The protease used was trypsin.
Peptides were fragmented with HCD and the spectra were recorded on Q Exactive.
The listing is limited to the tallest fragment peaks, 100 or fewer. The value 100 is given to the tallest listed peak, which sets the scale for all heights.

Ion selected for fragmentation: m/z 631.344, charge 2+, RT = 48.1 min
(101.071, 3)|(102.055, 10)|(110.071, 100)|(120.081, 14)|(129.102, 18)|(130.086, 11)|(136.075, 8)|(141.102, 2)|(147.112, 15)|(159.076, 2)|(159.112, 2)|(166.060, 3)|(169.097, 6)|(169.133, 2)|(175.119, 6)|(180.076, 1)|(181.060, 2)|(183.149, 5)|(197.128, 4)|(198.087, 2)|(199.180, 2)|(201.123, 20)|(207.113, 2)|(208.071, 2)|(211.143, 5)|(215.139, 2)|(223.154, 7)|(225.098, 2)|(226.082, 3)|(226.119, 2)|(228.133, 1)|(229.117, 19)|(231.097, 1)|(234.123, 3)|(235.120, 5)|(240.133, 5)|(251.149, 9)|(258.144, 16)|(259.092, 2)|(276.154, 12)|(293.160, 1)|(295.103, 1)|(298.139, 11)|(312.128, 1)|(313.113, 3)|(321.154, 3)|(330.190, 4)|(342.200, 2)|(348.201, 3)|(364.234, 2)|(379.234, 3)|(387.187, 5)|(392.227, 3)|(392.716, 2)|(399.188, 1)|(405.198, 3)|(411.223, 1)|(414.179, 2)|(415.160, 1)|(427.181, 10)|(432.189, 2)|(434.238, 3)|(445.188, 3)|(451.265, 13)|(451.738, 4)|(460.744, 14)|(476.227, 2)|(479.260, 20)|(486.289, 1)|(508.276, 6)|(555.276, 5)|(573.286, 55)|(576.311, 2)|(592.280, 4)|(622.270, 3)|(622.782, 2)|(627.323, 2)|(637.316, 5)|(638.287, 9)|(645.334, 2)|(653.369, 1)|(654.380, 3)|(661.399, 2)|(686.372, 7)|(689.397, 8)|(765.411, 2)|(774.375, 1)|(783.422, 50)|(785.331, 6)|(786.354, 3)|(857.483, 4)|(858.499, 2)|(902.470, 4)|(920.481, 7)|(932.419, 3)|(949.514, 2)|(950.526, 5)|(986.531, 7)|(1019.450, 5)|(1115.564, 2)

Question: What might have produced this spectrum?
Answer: {"DLLHPLPAEEK": "confident, 99%"}

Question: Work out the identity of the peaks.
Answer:
102.055,imm(E)
110.071,imm(H)
129.102,y1-H2O
130.086,y1-NH3
141.102,int. PA-CO
147.112,y1
169.097,int. PA
183.149,int. PL-CO
201.123,a2
211.143,int. PL
223.154,int. LH-CO
229.117,b2
231.097,int. EE-CO
235.120,int. HP
251.149,int. LH
258.144,y2-H2O
259.092,int. EE
276.154,y2
298.139,int. PAE
342.200,b3
348.201,int. LHP
364.234,int. LLH
379.234,int. PLPA
387.187,y3-H2O
405.198,y3
411.223,int. LPAE
427.181,int. PAEE
451.265,a4
451.738,y8-H2O 2+
460.744,y8 2+
476.227,y4
479.260,b4
508.276,y9-H2O 2+
555.276,y5-H2O
573.286,y5
576.311,b5
637.316,int. PLPAEE
661.399,a6
686.372,y6
689.397,b6
765.411,y7-H2O
783.422,y7
857.483,b8
902.470,y8-H2O
920.481,y8
986.531,b9
1115.564,b10

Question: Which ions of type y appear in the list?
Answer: y1, y2, y3, y4, y5, y6, y7 and y8.